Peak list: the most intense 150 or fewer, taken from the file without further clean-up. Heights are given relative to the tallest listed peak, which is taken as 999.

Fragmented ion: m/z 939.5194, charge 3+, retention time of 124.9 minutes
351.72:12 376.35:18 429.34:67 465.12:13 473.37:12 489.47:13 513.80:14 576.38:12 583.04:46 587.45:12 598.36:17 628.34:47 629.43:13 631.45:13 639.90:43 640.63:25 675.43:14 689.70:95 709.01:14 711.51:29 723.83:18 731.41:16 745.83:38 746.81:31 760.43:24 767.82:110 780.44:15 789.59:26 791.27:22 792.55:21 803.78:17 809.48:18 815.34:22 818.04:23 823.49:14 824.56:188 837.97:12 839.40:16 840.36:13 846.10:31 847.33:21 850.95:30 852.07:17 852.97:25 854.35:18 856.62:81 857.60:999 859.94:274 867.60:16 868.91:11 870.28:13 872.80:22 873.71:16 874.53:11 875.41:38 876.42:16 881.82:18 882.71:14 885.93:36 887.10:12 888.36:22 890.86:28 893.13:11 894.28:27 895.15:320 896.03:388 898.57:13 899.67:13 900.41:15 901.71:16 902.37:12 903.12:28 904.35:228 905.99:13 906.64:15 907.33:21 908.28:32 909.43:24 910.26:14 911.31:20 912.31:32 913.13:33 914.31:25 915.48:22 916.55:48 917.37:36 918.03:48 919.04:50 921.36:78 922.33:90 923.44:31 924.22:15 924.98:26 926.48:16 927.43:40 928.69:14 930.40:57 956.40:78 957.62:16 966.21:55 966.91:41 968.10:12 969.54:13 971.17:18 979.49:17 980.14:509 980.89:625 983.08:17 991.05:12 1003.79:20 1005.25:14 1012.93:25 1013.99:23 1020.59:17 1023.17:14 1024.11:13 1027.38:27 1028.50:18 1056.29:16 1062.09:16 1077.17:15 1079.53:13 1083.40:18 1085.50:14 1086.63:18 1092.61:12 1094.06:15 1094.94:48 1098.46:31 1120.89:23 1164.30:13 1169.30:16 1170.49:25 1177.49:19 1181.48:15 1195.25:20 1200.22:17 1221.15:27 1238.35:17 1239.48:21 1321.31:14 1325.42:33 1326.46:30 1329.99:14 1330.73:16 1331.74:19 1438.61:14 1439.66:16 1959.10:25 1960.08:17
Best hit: (tmt)-HC(cam)APSGTPTGPEILAAAVPPSSLK(tmt) (confidence 0.99)
Formula: C119[13C]8H208N30[15N]2O37S
Cleavages seen: 9 of 23
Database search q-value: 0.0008
Protein match: 40S small subunit processome assembly factor 1 (FSAF1, Q8NDD1)
Protein's organism: Homo sapiens
Order not shown by the fragments: H1-P8, T9-E12, A17-V18, P20-L23
Assignments: y(5) (760.43), y(6) (857.60), y(6)^2 (429.34), y(16)^2 (890.86), b(12)^2 (711.51), b(13)^2 (767.82), b(14)^2 (824.56), b(15)^2 (859.94), b(16)^2 (895.15), b(18)^2 (980.89), b(23)^2 (1221.15), y(12)-H2O^2 (689.70), b(7)-H2O or b(17)-H2O^2 (922.33)

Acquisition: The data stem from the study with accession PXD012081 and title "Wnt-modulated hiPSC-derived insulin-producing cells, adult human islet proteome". Organism(s): Homo sapiens. Sample details: run type: fraction series; material: hiPSC-derived pancreatic endocrine cells and adult pancreatic islets (mixed in TMT pool); extract: basic pH reversed-phase peptide fraction. The proteins had been digested by trypsin. MS2 spectra: CID, acquired on Orbitrap Fusion. Fragment tolerance: 0.5 m/z.